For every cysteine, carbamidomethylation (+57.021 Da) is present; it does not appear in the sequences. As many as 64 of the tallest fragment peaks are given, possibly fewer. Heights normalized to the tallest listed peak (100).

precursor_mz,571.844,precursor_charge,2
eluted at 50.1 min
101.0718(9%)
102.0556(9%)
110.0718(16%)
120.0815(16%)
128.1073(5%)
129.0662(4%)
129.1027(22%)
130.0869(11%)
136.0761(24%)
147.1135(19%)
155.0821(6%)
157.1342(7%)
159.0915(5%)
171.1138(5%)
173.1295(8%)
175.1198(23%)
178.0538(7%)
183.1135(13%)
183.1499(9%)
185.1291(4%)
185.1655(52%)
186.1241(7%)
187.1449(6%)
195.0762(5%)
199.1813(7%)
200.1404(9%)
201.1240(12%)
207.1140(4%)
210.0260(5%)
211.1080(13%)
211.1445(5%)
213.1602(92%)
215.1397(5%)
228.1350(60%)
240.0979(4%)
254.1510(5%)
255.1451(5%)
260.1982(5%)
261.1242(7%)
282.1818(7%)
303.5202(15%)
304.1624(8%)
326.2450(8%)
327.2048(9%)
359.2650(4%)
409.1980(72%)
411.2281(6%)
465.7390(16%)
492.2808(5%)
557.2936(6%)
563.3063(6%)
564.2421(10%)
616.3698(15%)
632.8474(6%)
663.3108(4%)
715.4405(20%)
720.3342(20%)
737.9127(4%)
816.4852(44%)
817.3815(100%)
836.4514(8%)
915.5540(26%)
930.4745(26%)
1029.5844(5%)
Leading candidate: LNVTVEQVIK
Conf.: confident, 99%
Other candidates: none found
Modified residues: none
Chemical formula: C51H91N13O16
Theoretical neutral mass: 1141.6707 Da
Cleavages seen: 7 of 9
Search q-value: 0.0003
Source protein: S-layer homology domain-containing protein (KB449_35485, A0ABT6TTV6)
Observed mass: 1141.673 Da
Order not shown by the fragments: L1-N2, E6-Q7
Annotated peaks: 147.1135 is y1, 260.1982 is y2, 359.2650 is y3, 616.3698 is y5, 715.4405 is y6, 816.4852 is y7, 915.5540 is y8, 228.1350 is b2, 327.2048 is b3, 129.1027 is y1-H2O, 130.0869 is y1-NH3, 211.1080 is b2-NH3, 411.2281 is b4-NH3, 200.1404 is a2, 101.0718 is imm. Q, 102.0556 is imm. E

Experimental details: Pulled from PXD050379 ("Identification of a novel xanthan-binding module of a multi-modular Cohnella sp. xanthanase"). Sampled organism(s): Cohnella sp. The peptides come from proteins digested with trypsin. Instrument used: Q Exactive HF. Fragmentation used: HCD.